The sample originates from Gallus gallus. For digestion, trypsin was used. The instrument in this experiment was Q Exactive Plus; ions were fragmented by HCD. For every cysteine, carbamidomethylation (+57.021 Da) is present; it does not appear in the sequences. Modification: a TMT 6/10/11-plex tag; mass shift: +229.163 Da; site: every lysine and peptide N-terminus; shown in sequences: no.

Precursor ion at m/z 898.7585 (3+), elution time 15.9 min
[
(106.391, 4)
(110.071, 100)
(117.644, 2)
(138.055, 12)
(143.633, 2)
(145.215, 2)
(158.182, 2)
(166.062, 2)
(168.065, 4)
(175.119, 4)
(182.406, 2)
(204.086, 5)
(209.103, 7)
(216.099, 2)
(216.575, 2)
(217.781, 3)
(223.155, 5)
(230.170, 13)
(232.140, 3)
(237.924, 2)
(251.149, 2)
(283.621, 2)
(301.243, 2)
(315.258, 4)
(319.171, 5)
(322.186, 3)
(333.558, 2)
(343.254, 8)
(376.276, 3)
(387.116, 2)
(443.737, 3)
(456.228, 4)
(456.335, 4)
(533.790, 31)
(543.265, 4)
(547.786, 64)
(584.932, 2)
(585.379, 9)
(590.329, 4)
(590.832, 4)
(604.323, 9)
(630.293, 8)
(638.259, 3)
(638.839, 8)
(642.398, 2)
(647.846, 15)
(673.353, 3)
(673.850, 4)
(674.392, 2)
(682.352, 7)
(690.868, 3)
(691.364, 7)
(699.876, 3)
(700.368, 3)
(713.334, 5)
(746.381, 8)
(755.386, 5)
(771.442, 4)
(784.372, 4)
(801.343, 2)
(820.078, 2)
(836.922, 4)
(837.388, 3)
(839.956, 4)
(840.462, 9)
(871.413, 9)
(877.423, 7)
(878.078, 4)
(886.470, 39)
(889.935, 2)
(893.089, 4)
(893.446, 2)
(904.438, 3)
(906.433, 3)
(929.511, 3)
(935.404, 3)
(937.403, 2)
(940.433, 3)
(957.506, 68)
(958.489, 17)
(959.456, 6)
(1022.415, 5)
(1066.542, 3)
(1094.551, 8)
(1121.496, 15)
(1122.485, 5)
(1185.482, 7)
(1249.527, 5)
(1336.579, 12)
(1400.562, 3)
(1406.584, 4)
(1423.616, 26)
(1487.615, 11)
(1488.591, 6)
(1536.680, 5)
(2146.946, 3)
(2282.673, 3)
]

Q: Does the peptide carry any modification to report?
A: Yes. Mods: oxidation on M17.

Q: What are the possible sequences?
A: LLEGEDAHISSQYSSAM[+15.9949]SSHSGR
Assignment confidence: very high, 99%

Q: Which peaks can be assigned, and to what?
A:
H immonium 110.071
b7+ 957.506
b8++ 547.786
b6+ 886.470
y14-CH4SO+ 1423.616
b10++ 647.846
y11-CH4SO+ 1121.496
intact tag 230.170
y13-CH4SO+ 1336.579
y14+ 1487.615
b9++ 604.323
b3+ 585.379
b8+ 1094.551
b12-H2O++ 746.381
b1+ 343.254
y6+ 630.293
b10-H2O++ 638.839
internal AH 209.103
parent-CH4SO+++ 877.423
y11+ 1185.482
b11-H2O++ 682.352
b11++ 691.364
b16++ 959.456
y3+ 319.171
b12++ 755.386
y10+ 1022.415
y7-CH4SO+ 713.334
internal HI-CO 223.155
y5+ 543.265
b5+ 771.442
b2+ 456.335
b13++ 836.922
y1+ 175.119
y8-CH4SO+ 784.372
y4+ 456.228
a1+ 315.258
parent-NH3+++ 893.089
y9+ 935.404
internal AHI 322.186
y2+ 232.140
a7+ 929.511
y13+ 1400.562
internal HI 251.149
b4+ 642.398
internal SQ 216.099

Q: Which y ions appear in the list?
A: y1, y2, y3, y4, y5, y6, y9, y10, y11, y13 and y14.

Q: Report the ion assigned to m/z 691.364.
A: You are looking at b11++ at m/z 691.364, which corresponds to the first 11 residues (LLEGEDAHISS), charge 2+.